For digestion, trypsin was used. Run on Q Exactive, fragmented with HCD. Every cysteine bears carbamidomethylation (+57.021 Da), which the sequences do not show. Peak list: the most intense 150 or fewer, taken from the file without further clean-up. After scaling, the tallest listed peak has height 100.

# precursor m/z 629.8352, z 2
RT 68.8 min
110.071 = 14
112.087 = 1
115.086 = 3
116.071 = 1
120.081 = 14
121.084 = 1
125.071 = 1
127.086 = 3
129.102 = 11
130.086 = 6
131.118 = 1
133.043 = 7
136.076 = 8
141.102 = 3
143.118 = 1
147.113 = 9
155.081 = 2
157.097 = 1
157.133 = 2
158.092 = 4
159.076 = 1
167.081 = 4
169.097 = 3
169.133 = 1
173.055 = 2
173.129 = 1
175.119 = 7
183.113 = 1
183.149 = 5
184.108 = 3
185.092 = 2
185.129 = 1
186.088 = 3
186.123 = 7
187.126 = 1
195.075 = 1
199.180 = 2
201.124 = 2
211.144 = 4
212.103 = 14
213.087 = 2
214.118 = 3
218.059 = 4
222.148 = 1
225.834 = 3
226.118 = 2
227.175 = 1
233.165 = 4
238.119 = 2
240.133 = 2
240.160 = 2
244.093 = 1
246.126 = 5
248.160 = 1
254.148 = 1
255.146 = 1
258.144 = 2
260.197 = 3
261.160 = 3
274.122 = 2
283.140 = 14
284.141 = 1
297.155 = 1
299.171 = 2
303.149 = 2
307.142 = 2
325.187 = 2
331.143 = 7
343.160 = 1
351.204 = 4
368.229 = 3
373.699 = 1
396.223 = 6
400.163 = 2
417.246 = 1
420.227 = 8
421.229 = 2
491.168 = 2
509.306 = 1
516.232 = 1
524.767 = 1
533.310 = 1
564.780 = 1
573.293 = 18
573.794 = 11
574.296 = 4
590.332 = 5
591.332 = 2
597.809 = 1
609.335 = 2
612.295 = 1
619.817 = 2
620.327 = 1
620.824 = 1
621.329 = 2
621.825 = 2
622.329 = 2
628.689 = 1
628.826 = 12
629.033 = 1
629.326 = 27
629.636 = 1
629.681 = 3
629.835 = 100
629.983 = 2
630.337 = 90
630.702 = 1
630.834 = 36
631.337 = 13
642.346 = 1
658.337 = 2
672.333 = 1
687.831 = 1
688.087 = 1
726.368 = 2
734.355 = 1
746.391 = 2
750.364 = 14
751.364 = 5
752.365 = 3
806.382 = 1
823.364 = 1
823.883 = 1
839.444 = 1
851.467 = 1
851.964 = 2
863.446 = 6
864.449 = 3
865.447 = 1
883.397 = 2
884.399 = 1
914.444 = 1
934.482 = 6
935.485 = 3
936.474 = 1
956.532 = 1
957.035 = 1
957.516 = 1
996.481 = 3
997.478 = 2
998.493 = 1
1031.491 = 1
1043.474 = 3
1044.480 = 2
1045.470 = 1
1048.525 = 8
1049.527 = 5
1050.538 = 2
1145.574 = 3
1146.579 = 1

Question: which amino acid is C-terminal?
Lysine, K.

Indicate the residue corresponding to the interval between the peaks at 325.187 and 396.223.
Gap of 71.036 observed, consistent with residue mass 71.037 for alanine (A).

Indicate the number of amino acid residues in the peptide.
11 amino acid residues.

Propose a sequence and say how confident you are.
IPNAICGICLK
Estimated confidence: 0.99
Close rivals: none found

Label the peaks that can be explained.
629.835 -> precursor++, 630.337 -> precursor++ isotope, 630.834 -> precursor++ 2nd isotope, 573.293 -> y10++, 750.364 -> y6, 283.140 -> internal PNA, 631.337 -> precursor++ 3rd isotope, 573.794 -> y10++ isotope, 129.102 -> y1-H2O, 147.113 -> y1, 420.227 -> y3, 1048.525 -> y9, 133.043 -> imm C(cam), 331.143 -> internal ICG, 863.446 -> y7, 934.482 -> y8, 130.086 -> y1-NH3, 396.223 -> b4, 183.149 -> a2, 590.332 -> y5, 751.364 -> y6 isotope, 1049.527 -> y9 isotope, 574.296 -> y10++ 2nd isotope, 211.144 -> b2, 260.197 -> y2, 935.485 -> y8 isotope, 368.229 -> a4, 752.365 -> y6 2nd isotope, 1145.574 -> y10, 864.449 -> y7 isotope, 1050.538 -> y9 2nd isotope, 325.187 -> b3, 591.332 -> y5 isotope, 299.171 -> internal NAI, 421.229 -> y3 isotope, 509.306 -> b5, 1146.579 -> y10 isotope, 284.141 -> internal PNA isotope, 533.310 -> y4, 564.780 -> y10-NH3++, 865.447 -> y7 2nd isotope, 1031.491 -> y9-NH3, 839.444 -> b8, 524.767 -> y9++